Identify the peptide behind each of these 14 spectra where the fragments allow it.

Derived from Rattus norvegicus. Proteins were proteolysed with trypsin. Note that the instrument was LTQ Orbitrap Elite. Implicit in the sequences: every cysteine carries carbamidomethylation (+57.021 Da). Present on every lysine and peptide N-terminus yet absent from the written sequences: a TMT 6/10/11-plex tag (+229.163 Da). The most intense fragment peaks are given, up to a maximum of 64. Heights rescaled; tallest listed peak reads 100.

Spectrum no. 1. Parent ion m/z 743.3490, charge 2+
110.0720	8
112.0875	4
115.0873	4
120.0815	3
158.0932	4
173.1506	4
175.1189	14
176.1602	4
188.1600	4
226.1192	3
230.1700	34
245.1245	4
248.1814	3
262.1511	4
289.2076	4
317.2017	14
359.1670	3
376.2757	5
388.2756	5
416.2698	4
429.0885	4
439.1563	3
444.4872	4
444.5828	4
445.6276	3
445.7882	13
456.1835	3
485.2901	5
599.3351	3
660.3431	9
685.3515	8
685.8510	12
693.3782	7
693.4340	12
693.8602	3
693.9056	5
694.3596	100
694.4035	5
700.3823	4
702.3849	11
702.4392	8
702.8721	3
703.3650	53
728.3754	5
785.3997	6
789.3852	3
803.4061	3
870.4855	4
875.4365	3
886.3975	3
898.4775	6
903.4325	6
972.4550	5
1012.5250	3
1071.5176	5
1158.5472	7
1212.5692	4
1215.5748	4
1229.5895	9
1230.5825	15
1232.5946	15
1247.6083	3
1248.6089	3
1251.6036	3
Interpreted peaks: 112.0875 is R-NH3 immonium, 158.0932 is y1-NH3, 175.1189 is y1, 230.1700 is tag ion, 245.1245 is y2-NH3, 262.1511 is y2, 289.2076 is a1, 317.2017 is b1, 359.1670 is y3-NH3, 388.2756 is a2, 416.2698 is b2, 485.2901 is b3-H3PO4, 599.3351 is b4-H3PO4, 660.3431 is y6, 694.3596 is precursor-H3PO4++, 728.3754 is b5-H3PO4, 785.3997 is b6-H3PO4, 789.3852 is y7, 886.3975 is y8-NH3, 898.4775 is b7-H3PO4, 903.4325 is y8, 972.4550 is y9-H3PO4, 1012.5250 is b8-H3PO4, 1071.5176 is y10-H3PO4
Candidate: SVS[Phospho]NEGLNNSR
Probability correct: 0.99

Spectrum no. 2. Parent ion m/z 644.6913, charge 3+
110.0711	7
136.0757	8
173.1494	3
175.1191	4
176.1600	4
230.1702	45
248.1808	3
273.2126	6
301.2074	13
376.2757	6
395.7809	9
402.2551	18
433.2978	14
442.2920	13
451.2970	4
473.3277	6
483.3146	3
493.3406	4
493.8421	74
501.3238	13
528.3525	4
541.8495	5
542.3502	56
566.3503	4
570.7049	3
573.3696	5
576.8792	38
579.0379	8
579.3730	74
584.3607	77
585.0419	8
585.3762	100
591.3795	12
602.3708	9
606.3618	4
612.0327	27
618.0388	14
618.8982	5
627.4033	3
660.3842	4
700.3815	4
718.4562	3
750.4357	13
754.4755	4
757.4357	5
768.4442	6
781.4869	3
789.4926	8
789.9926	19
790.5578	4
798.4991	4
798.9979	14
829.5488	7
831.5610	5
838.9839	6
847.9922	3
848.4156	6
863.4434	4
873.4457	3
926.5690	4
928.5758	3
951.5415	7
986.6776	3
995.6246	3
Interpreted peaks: 230.1702 is tag ion, 273.2126 is a1, 301.2074 is b1, 376.2757 is y1, 395.7809 is y3++, 402.2551 is b2, 433.2978 is y2, 473.3277 is a3, 483.3146 is b3-H2O, 493.8421 is y5++, 501.3238 is b3, 528.3525 is y6-H3PO4++, 576.8792 is y7-H3PO4++, 584.3607 is b4-H3PO4, 612.0327 is precursor-H3PO4+++, 790.5578 is y3, 848.4156 is b6-H3PO4, 986.6776 is y5
Candidate: ATVT[Phospho]PS[Phospho]PVKGK
Probability correct: 0.99

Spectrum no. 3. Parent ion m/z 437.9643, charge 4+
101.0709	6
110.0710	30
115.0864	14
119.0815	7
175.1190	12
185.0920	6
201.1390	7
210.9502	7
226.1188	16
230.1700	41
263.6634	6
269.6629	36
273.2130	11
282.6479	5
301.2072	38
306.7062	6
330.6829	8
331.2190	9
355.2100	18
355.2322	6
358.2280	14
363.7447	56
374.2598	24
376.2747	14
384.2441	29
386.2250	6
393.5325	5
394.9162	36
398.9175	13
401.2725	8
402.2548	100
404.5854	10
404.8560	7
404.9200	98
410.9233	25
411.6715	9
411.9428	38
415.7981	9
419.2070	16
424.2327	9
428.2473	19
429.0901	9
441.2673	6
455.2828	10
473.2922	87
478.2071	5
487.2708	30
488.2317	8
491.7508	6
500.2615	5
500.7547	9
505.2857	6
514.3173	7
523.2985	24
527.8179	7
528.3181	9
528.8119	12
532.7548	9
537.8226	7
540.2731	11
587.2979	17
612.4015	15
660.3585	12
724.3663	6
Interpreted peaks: 101.0709 is Q immonium, 110.0710 is H immonium, 175.1190 is y1, 230.1700 is tag ion, 273.2130 is a1, 301.2072 is b1, 355.2100 is y3-CH4SO, 374.2598 is a2, 384.2441 is b2-H2O, 402.2548 is b2, 411.6715 is y6++, 419.2070 is y3, 455.2828 is b3-H2O, 473.2922 is b3, 488.2317 is y4-H3PO4, 587.2979 is y5-H3PO4
Candidate: ATAPQTQHVS[Phospho]PM[Oxidation]R
Probability correct: 0.99

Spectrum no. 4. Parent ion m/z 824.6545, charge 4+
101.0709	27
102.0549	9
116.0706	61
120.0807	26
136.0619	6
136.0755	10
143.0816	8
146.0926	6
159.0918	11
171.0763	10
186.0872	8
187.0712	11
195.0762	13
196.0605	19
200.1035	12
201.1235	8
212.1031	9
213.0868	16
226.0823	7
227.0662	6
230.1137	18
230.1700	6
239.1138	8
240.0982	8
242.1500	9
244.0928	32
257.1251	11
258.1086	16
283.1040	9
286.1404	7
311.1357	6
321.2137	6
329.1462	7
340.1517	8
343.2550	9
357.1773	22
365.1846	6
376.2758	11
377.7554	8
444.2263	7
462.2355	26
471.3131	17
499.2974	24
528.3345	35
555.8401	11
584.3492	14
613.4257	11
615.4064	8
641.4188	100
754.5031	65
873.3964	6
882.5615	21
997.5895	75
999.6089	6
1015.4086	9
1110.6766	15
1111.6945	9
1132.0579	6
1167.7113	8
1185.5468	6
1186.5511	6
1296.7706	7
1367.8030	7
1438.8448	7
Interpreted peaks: 101.0709 is Q immonium, 102.0549 is E immonium, 116.0706 is y1, 143.0816 is internal-AA, 159.0918 is W immonium, 186.0872 is internal-QG, 187.0712 is internal-GE, 200.1035 is internal-AQ, 212.1031 is y2-H2O, 213.0868 is y2-NH3, 230.1137 is y2, 230.1700 is tag ion, 240.0982 is internal-GEA-H2O, 242.1500 is internal-LQ, 244.0928 is internal-QD, 257.1251 is internal-QQ, 258.1086 is internal-GEA, 286.1404 is internal-DLG, 329.1462 is internal-GEAA, 343.2550 is b1, 357.1773 is internal-LQD, 471.3131 is b2, 528.3345 is b3, 613.4257 is a4, 641.4188 is b4, 754.5031 is b5, 882.5615 is b6, 997.5895 is b7, 1110.6766 is b8
Candidate: LQGLLQDLGEAAAQQPPPTS[Phospho]PGWDTGQNP
Probability correct: 0.70
Next best: LQGLLQDLGEAAAQQPPPTSPGWDT[Phospho]GQNP (0.10); LQGLLQDLGEAAAQQPPPT[Phospho]SPGWDTGQNP (0.05)
Localization is not certain.

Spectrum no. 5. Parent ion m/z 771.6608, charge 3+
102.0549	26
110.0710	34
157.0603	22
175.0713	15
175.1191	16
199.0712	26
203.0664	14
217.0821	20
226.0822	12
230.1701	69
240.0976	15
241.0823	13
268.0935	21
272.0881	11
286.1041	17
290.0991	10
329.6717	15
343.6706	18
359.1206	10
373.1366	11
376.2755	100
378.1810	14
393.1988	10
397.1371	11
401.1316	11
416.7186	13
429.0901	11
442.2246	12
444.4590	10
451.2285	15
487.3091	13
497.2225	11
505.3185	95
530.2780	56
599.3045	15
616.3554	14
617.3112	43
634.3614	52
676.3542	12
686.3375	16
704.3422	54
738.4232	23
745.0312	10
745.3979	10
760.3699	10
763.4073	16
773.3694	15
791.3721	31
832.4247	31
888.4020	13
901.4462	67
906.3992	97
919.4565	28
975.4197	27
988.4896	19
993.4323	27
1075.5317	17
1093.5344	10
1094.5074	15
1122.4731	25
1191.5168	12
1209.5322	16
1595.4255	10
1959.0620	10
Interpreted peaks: 102.0549 is E immonium, 157.0603 is internal-SS-H2O, 175.0713 is internal-SS, 199.0712 is internal-SE-H2O, 203.0664 is internal-DS, 217.0821 is internal-SE, 230.1701 is tag ion, 272.0881 is internal-DSS-H2O, 290.0991 is internal-DSS, 376.2755 is y1, 416.7186 is y5-H3PO4++, 487.3091 is y2-H2O, 505.3185 is y2, 530.2780 is b4, 599.3045 is b5-H2O, 616.3554 is y3-H2O, 617.3112 is b5, 634.3614 is y3, 686.3375 is b6-H2O, 704.3422 is b6, 745.3979 is y4-H2O, 763.4073 is y4, 773.3694 is b7-H2O, 791.3721 is b7, 832.4247 is y5-H3PO4, 906.3992 is b8, 919.4565 is y6-H3PO4, 975.4197 is b9-H2O, 993.4323 is b9, 1122.4731 is b10
Candidate: AGGDSSSDSESSSS[Phospho]EEEK
Probability correct: 0.90
Next best: AGGDSSSDSESSS[Phospho]SEEEK (0.05)
Localization is not certain.

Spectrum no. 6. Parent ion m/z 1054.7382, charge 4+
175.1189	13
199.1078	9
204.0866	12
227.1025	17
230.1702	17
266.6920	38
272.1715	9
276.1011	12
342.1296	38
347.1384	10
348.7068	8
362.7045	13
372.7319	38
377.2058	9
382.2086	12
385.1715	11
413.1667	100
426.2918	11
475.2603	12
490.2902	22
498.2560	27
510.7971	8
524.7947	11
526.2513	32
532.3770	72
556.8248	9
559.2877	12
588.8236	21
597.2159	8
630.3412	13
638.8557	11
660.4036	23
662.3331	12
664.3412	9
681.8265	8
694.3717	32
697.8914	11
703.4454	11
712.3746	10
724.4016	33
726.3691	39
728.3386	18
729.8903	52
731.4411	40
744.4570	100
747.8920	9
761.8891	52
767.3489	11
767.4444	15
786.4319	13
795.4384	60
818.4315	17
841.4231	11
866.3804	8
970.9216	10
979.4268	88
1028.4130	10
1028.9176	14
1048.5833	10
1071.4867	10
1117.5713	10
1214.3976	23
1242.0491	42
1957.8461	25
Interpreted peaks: 175.1189 is y1, 199.1078 is internal-PE-CO, 227.1025 is internal-PE, 230.1702 is tag ion, 266.6920 is y2++, 276.1011 is internal-QM[Oxidation], 342.1296 is internal-PED, 347.1384 is internal-M[Oxidation]QA, 362.7045 is b4++, 372.7319 is y4++, 377.2058 is b1, 382.2086 is internal-PGVQ, 413.1667 is internal-PEDA, 426.2918 is b2-CH4SO, 475.2603 is b7++, 490.2902 is b2, 524.7947 is b8++, 526.2513 is internal-PEDAI, 532.3770 is y2, 559.2877 is y7++, 588.8236 is b9++, 660.4036 is b4-CH4SO, 724.4016 is b4, 726.3691 is b11++, 731.4411 is b5-CH4SO, 744.4570 is y4, 761.8891 is b12++, 767.3489 is y11++, 767.4444 is a5, 795.4384 is b5, 818.4315 is b13++, 866.3804 is y13-H3PO4++, 979.4268 is y15-H3PO4++, 1028.4130 is y15++, 1028.9176 is y15++ isotope, 1048.5833 is b8, 1071.4867 is y17-H3PO4++, 1117.5713 is y7, 1242.0491 is y20-H3PO4++, 1957.8461 is y15-H3PO4
Candidate: M[Oxidation]LPHAPGVQM[Oxidation]QAIPEDAIPEES[Phospho]GDEDEEDPDKR
Probability correct: 0.99

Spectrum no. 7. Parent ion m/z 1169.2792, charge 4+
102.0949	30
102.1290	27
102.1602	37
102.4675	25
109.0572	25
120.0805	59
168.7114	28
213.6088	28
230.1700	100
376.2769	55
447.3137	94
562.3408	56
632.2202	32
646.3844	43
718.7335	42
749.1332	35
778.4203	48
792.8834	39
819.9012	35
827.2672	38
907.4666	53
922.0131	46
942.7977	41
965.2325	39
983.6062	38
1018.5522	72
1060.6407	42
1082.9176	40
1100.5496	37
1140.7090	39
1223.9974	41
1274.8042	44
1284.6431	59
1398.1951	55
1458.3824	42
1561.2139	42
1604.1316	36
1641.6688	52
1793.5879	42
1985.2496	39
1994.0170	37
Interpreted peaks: 120.0805 is F immonium, 230.1700 is tag ion, 376.2769 is y1, 447.3137 is y2, 562.3408 is y3, 646.3844 is b4, 778.4203 is y5, 907.4666 is y6, 1018.5522 is b8, 1398.1951 is b24++
Candidate: YGPVSVADTTGSGAADAKDDDDIDLFGS[Phospho]DDEEESEDAK
Probability correct: 0.25
Next best: YGPVSVADTTGS[Phospho]GAADAKDDDDIDLFGSDDEEESEDAK (0.10); YGPVS[Phospho]VADTTGSGAADAKDDDDIDLFGSDDEEESEDAK (0.10); YGPVSVADTT[Phospho]GSGAADAKDDDDIDLFGSDDEEESEDAK (0.05); anything else (0.50)
Localization is not certain.

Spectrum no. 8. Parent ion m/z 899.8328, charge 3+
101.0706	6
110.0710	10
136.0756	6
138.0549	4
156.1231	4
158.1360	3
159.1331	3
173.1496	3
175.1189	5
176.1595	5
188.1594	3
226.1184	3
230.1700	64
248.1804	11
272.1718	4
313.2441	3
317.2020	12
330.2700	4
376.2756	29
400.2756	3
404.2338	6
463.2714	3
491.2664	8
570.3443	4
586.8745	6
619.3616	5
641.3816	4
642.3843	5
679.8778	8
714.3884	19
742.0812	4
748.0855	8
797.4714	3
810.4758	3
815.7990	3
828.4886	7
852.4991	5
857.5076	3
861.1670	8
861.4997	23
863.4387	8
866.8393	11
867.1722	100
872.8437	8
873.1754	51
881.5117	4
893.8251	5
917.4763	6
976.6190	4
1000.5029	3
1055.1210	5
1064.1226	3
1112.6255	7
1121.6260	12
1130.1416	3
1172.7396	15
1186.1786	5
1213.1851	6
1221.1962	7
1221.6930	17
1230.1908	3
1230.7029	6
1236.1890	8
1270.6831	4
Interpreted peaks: 101.0706 is Q immonium, 230.1700 is tag ion, 317.2020 is b1, 376.2756 is y1, 404.2338 is b2, 463.2714 is a3, 491.2664 is b3, 586.8745 is y6++, 619.3616 is y3, 679.8778 is b11++, 714.3884 is b12-H3PO4++, 797.4714 is internal-PVKQD, 867.1722 is precursor-H3PO4+++, 893.8251 is precursor-H2O+++, 917.4763 is b7, 976.6190 is y4, 1112.6255 is b17-H3PO4++, 1172.7396 is y6
Candidate: SSSPVTELTARS[Phospho]PVKQDK
Probability correct: 0.98

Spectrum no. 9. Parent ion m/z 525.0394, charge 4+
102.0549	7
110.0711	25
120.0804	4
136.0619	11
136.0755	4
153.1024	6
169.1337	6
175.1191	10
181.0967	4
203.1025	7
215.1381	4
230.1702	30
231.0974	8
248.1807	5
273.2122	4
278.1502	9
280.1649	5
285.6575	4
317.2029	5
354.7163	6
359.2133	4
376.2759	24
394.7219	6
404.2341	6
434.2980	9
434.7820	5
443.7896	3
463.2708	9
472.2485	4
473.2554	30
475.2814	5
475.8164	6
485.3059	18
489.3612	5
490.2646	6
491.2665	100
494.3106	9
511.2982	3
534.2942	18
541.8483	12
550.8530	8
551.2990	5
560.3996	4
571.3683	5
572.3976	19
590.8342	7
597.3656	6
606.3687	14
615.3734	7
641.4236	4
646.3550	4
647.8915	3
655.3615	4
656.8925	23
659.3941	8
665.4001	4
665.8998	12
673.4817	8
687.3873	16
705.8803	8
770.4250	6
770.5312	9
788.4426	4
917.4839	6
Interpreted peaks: 102.0549 is E immonium, 203.1025 is internal-TE-CO, 215.1381 is internal-LT, 230.1702 is tag ion, 231.0974 is internal-TE, 317.2029 is b1, 376.2759 is y1, 404.2341 is b2, 434.7820 is y6-H3PO4++, 463.2708 is a3, 473.2554 is b3-H2O, 485.3059 is y7-H3PO4++, 491.2665 is b3, 534.2942 is y7++, 541.8483 is y8-H3PO4++, 572.3976 is y3, 590.8342 is y8++, 606.3687 is y9-H3PO4++, 641.4236 is y4-H3PO4, 646.3550 is y9-H2O++, 655.3615 is y9++, 656.8925 is y10-H3PO4++, 659.3941 is a5, 687.3873 is b5, 705.8803 is y10++, 770.4250 is b6-H2O, 788.4426 is b6, 917.4839 is b7
Candidate: SSSPVTELTARS[Phospho]PVK
Probability correct: 0.95

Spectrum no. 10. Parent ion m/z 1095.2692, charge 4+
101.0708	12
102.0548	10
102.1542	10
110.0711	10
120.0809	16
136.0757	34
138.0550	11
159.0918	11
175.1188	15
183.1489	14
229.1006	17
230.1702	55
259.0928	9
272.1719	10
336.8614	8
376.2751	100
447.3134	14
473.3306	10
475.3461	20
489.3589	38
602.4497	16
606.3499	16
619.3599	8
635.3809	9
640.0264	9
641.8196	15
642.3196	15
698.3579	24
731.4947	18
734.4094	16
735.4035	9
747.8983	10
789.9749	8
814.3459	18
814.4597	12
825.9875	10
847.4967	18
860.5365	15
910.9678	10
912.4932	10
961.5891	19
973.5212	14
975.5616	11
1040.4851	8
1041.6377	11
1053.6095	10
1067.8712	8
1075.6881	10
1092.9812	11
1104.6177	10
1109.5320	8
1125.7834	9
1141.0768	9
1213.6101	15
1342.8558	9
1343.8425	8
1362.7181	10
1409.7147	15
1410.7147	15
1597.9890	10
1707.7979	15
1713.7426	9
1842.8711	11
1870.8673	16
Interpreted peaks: 101.0708 is Q immonium, 102.0548 is E immonium, 120.0809 is F immonium, 136.0757 is Y immonium, 230.1702 is tag ion, 376.2751 is y1, 489.3589 is y2, 602.4497 is y3, 606.3499 is b3, 731.4947 is y4, 734.4094 is b4, 789.9749 is y13-H3PO4++, 847.4967 is b5, 860.5365 is y5, 961.5891 is y6, 975.5616 is b6
Candidate: TFQQIQEEEDDDYPGSYSPQDPS[Phospho]AGPLLTEELIK
Probability correct: 0.45
Next best: TFQQIQEEEDDDYPGSYS[Phospho]PQDPSAGPLLTEELIK (0.30); TFQQIQEEEDDDYPGS[Phospho]YSPQDPSAGPLLTEELIK (0.05); anything else (0.20)
Localization is not certain.

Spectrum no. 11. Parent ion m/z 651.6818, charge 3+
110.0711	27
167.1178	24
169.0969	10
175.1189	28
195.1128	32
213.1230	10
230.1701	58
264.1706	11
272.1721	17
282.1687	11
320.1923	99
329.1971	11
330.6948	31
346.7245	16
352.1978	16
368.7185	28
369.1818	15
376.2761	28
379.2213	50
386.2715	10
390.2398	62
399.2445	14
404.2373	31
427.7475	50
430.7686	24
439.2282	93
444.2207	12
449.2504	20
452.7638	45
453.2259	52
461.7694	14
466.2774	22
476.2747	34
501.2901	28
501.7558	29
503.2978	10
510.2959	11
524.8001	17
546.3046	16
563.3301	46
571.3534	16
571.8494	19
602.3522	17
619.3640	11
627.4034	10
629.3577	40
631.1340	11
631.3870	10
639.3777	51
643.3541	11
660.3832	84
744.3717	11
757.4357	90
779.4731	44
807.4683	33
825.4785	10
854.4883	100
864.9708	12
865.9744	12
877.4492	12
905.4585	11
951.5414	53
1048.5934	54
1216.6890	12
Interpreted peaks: 167.1178 is internal-PP-CO, 169.0969 is internal-PA, 175.1189 is y1, 195.1128 is internal-PP, 230.1701 is tag ion, 272.1721 is y2, 282.1687 is y5++, 320.1923 is b4-H3PO4++, 330.6948 is y6++, 352.1978 is y3-NH3, 368.7185 is b5-H3PO4++, 369.1818 is b4++, 379.2213 is y7++, 386.2715 is b1, 404.2373 is b6-H3PO4++, 427.7475 is y8++, 444.2207 is b6-H2O++, 449.2504 is y4-NH3, 452.7638 is b7-H3PO4++, 453.2259 is b6++, 466.2774 is y4, 476.2747 is y9++, 501.2901 is b8-H3PO4++, 501.7558 is b7++, 524.8001 is y10++, 546.3046 is y5-NH3, 563.3301 is y5, 639.3777 is b4-H3PO4, 643.3541 is y6-NH3, 660.3832 is y6, 757.4357 is y7, 807.4683 is b6-H3PO4, 854.4883 is y8, 951.5414 is y9, 1048.5934 is y10, 1216.6890 is y12
Candidate: RSPS[Phospho]PAPPPPPPPPPR
Probability correct: 0.65
Next best: RS[Phospho]PSPAPPPPPPPPPR (0.30)
Localization is not certain.

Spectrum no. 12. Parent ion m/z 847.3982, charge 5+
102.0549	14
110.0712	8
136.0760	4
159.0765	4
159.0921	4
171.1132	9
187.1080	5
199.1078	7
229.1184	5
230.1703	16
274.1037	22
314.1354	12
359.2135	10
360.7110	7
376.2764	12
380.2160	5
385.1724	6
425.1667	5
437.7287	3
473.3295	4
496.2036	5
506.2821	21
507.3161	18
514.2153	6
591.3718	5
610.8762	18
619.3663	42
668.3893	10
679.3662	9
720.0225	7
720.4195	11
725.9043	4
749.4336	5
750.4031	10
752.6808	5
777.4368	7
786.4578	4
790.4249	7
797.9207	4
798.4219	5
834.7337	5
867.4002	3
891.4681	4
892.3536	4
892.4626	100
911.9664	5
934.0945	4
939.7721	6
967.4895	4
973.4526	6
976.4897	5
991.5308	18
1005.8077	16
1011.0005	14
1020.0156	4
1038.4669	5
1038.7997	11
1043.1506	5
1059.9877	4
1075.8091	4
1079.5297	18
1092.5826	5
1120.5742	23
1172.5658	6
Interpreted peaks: 102.0549 is E immonium, 110.0712 is H immonium, 159.0765 is internal-TG, 159.0921 is W immonium, 171.1132 is internal-PT-CO, 199.1078 is internal-PT, 229.1184 is internal-VE, 230.1703 is tag ion, 274.1037 is internal-TGD, 314.1354 is internal-PTD, 359.2135 is b1, 376.2764 is y1, 385.1724 is internal-PTDA, 506.2821 is b2, 507.3161 is y2, 514.2153 is internal-PTDAE, 591.3718 is a3, 610.8762 is y7++, 619.3663 is b3, 668.3893 is y8++, 679.3662 is y4, 720.4195 is b4, 725.9043 is y9++, 750.4031 is y5, 752.6808 is y15+++, 777.4368 is b5, 790.4249 is y10++, 867.4002 is y18+++, 892.4626 is b6, 911.9664 is y12++, 934.0945 is y20+++, 967.4895 is y13-H2O++, 976.4897 is y13++, 991.5308 is b7, 1011.0005 is y14-H3PO4++, 1038.4669 is y23+++, 1038.7997 is y23+++ isotope, 1059.9877 is y14++, 1079.5297 is y15-H3PO4++, 1092.5826 is a8, 1120.5742 is b8, 1172.5658 is y16-H3PO4++
Candidate: EFITGDVEPTDAESAWHS[Phospho]ENEEDDKLAGDMK
Probability correct: 0.98

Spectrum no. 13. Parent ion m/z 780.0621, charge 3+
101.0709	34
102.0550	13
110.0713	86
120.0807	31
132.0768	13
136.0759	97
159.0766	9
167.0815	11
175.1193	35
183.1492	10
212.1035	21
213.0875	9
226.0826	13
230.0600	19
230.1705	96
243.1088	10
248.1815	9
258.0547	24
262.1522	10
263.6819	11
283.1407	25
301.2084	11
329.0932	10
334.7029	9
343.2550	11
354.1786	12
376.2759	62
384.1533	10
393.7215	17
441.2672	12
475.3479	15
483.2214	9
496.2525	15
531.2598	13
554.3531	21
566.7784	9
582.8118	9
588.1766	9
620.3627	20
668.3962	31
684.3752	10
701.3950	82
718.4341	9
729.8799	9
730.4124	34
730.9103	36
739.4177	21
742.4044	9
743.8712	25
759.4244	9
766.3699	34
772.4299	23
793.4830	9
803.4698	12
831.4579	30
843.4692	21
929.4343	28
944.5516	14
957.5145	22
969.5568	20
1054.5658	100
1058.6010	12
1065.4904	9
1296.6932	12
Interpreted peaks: 101.0709 is Q immonium, 136.0759 is Y immonium, 175.1193 is y1, 212.1035 is internal-PN, 230.1705 is tag ion, 243.1088 is internal-NQ, 262.1522 is y2, 283.1407 is internal-PNA, 301.2084 is b1, 354.1786 is internal-PNAA, 441.2672 is b3-H3PO4, 554.3531 is b4-H3PO4, 582.8118 is y11-H2O++, 668.3962 is b5-H3PO4, 684.3752 is y6-NH3, 701.3950 is y6, 766.3699 is b5, 772.4299 is y7, 831.4579 is b6-H3PO4, 843.4692 is y8, 929.4343 is b6, 957.5145 is y9, 1054.5658 is y10
Candidate: AAS[Phospho]LNYLNQPNAAPLQTSR
Probability correct: 0.99

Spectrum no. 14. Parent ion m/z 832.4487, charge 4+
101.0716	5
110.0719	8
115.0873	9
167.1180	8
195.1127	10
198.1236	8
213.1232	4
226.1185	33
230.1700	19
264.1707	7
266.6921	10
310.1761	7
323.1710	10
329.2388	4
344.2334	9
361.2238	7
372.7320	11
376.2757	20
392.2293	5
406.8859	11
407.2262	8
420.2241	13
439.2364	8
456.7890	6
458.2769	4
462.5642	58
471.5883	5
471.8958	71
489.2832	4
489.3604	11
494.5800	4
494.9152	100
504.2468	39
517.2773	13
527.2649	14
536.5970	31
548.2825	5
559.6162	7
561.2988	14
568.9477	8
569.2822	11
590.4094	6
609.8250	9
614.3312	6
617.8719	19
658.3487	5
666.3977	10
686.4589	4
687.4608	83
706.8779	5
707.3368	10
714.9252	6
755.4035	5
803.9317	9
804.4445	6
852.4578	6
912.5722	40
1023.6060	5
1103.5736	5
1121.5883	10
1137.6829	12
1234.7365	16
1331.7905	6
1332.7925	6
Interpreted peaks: 101.0716 is Q immonium, 110.0719 is H immonium, 167.1180 is internal-PP-CO, 195.1127 is internal-PP, 198.1236 is internal-PQ-CO, 226.1185 is internal-PQ, 230.1700 is tag ion, 323.1710 is internal-PPQ, 329.2388 is b1, 344.2334 is y4++, 376.2757 is y1, 420.2241 is internal-PPPQ, 456.7890 is y6++, 471.8958 is b10+++, 489.3604 is y2, 504.2468 is b11+++, 517.2773 is internal-PPPPQ, 536.5970 is b12+++, 548.2825 is internal-PPQPQ, 561.2988 is b8-H3PO4++, 568.9477 is b13+++, 569.2822 is b13+++ isotope, 590.4094 is y3, 609.8250 is b9-H3PO4++, 614.3312 is internal-PPPPPQ, 617.8719 is y9++, 658.3487 is b10-H3PO4++, 666.3977 is y10++, 687.4608 is y4, 706.8779 is b11-H3PO4++, 707.3368 is b10++, 714.9252 is y11++, 755.4035 is b12-H3PO4++, 803.9317 is b13-H3PO4++, 852.4578 is b14-H3PO4++, 912.5722 is y6, 1023.6060 is y7-NH3, 1121.5883 is b8-H3PO4, 1137.6829 is y8, 1234.7365 is y9, 1331.7905 is y10, 1332.7925 is y10 isotope
Candidate: VLSHDRDS[Phospho]PPPPPPPPPPPQPQPTLK
Probability correct: 0.65
Next best: VLS[Phospho]HDRDSPPPPPPPPPPPQPQPTLK (0.35)
Localization is not certain.